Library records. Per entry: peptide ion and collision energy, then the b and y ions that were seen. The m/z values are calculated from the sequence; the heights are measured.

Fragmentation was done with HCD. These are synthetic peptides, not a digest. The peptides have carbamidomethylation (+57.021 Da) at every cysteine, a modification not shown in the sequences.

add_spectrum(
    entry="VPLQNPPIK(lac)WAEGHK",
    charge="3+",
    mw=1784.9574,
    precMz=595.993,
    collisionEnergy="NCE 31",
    MZ=[147.113,197.128,271.140,284.172,310.213,341.193,364.180,438.271,464.238,470.236,541.273,552.314,617.833,649.367,674.854,727.352,738.883,746.420,843.952,859.504,927.468,1040.552,1059.620,1137.605,1234.658,1348.701],
    h=[93,41,15,16,10,46,8,11,45,17,57,95,51,30,18,100,7,2,2,27,47,11,14,12,15,1],
    ann=["y1","b2","y5^2","y2","b3","y3","y6^2","b4","y7^2","y4","y5","b5","y10^2","b6","y11^2","y6","y12^2","b7","y14^2","b8","y7","y8","b9","y9","y10","y11"]
)

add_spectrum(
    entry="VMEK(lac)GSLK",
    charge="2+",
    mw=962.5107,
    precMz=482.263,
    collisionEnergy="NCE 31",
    MZ=[147.113,231.116,260.197,347.229,360.159,367.208,404.250,432.728,560.275,604.366,733.409,864.450],
    h=[22,18,3,4,1,1,16,19,3,24,100,63],
    ann=["y1","b2","y2","y3","b3","y6^2","y4","y7^2","b4","y5","y6","y7"]
)

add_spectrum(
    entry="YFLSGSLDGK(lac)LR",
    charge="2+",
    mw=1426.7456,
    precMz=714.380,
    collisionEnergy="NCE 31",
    MZ=[175.119,288.203,311.139,387.229,424.223,488.319,511.255,545.341,632.848,655.309,660.367,773.452,860.484,917.505,1004.537,1117.621,1264.690],
    h=[55,7,100,8,17,3,8,64,3,6,23,16,18,55,100,65,6],
    ann=["y1","y2","b2","y6^2","b3","y3","b4","y4","y11^2","b6","y5","y6","y7","y8","y9","y10","y11"]
)